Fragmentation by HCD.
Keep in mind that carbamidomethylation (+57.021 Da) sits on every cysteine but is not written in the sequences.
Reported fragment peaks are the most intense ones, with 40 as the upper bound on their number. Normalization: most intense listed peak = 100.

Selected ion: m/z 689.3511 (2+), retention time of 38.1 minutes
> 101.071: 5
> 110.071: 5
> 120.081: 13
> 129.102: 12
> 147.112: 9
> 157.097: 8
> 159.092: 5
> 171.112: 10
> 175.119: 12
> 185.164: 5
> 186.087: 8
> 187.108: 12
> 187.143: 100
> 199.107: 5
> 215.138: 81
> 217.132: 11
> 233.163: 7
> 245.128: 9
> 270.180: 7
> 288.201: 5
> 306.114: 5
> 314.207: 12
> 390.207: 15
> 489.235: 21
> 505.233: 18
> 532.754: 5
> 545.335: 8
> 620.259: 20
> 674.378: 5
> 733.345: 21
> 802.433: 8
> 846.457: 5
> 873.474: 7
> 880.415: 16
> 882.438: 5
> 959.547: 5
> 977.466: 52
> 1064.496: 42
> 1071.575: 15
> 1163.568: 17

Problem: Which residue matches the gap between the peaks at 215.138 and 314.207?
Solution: The interval measures 99.069 and matches valine (V), residue mass 99.068.

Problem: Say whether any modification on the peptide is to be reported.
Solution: None to report.

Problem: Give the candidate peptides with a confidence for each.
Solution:
1) TLVSPFIDDNTR: 99%

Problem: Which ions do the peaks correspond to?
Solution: a2 at 187.143 | b2 at 215.138 | y8 at 977.466 | y9 at 1064.496 | y6 at 733.345 | y8^2+ at 489.235 | y5 at 620.259 | y4 at 505.233 | y10 at 1163.568 | y7 at 880.415 | y3 at 390.207 | imm(F) at 120.081 | b3 at 314.207 | internal VS at 187.108 | y1 at 175.119 | internal PF-CO at 217.132 | internal PF at 245.128 | b8 at 873.474 | y9^2+ at 532.754

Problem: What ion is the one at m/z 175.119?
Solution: The peak at m/z 175.119 belongs to y1, i.e. the last residue (R), charge 1+.

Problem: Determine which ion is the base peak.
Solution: The peak at m/z 187.143 belongs to a2, i.e. the first 2 residues (TL), charge 1+, minus CO.

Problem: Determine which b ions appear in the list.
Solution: b2, b3 and b8.

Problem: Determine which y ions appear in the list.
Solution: y1, y3, y4, y5, y6, y7, y8, y9 and y10.